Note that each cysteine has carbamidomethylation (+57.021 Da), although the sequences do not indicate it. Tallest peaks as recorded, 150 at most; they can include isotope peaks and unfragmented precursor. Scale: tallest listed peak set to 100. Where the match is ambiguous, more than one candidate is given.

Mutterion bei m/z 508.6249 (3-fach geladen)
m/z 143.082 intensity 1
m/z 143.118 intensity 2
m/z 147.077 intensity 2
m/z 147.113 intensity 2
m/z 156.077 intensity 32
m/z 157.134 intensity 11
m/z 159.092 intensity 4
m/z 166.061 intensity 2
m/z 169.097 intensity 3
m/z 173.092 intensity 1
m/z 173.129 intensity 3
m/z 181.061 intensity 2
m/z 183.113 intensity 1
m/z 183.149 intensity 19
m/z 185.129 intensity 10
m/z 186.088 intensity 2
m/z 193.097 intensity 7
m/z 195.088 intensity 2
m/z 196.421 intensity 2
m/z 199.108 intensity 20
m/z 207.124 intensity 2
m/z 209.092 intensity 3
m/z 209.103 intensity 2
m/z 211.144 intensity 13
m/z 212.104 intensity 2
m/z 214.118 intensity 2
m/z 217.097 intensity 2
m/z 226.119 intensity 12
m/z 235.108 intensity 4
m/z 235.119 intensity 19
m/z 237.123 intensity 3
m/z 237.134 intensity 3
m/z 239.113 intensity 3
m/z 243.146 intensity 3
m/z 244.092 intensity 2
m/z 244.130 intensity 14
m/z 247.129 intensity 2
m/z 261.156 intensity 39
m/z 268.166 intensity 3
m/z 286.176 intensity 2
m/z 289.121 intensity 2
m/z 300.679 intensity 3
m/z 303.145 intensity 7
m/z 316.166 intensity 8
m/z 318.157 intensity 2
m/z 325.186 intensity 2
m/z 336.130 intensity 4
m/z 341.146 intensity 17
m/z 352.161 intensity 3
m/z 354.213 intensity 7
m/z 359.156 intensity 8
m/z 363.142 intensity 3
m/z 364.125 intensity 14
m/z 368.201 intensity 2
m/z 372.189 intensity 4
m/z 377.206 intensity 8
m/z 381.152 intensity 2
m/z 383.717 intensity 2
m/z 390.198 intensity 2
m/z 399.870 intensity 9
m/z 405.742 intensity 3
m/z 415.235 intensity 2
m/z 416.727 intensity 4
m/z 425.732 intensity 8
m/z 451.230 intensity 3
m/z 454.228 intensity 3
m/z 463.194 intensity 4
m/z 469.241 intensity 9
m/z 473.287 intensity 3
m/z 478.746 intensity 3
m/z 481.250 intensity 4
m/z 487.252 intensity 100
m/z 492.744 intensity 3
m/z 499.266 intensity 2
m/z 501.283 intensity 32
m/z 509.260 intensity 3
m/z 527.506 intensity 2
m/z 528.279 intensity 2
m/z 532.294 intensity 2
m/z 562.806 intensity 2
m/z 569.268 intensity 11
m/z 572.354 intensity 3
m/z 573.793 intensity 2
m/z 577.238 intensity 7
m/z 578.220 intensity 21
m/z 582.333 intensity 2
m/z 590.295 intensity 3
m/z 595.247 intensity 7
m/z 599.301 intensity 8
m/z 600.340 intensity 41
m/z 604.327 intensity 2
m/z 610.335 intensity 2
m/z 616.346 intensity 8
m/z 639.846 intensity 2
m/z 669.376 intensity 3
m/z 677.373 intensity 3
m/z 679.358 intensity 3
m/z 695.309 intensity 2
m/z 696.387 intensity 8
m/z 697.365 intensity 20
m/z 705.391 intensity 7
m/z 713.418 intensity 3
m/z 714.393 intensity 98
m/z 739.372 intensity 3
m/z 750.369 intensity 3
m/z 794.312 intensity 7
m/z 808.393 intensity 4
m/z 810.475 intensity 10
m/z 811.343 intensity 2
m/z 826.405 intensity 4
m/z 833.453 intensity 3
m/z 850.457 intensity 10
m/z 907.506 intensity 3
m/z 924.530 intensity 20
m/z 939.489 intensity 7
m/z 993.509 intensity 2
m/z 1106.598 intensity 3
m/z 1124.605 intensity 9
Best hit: KGPAFVNPLIPENK (99%)
PTMs: none | Chemical formula: C71H114N18O19 | Calculated monoisotopic mass: 1522.8508 Da | Precursor error: +1.4 ppm | Share of listed intensity explained: 51% | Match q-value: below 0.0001 | From protein: Acyl-coenzyme A thioesterase 9, mitochondrial (Acot9, Q9R0X4) | Location: 211-224 | Order taken from the database: K1-A4
Labelled peaks: 147.113 y1, 261.156 y2, 390.198 y3, 487.252 y4, 244.130 y4++, 713.418 y6, 810.475 y7, 405.742 y7++, 354.213 b4, 501.283 b5, 300.679 b6++, 714.393 b7, 924.530 b9, 243.146 y2-H2O, 372.189 y3-H2O, 469.241 y4-H2O, 169.097 b2-NH3, 696.387 b7-H2O, 697.365 b7-NH3, 907.506 b9-NH3, 473.287 a5, 183.149 int PL-CO, 211.144 int PL, 212.104 int NP, 214.118 int VN, 226.119 int GPA, 244.092 int EN, 316.166 int PAF, 325.186 int NPL, 341.146 int PEN, 415.235 int PAFV, 454.228 int IPEN

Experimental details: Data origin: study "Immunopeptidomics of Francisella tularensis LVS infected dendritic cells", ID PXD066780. Enzyme field: none; sample not digested. Which instrument? Q Exactive.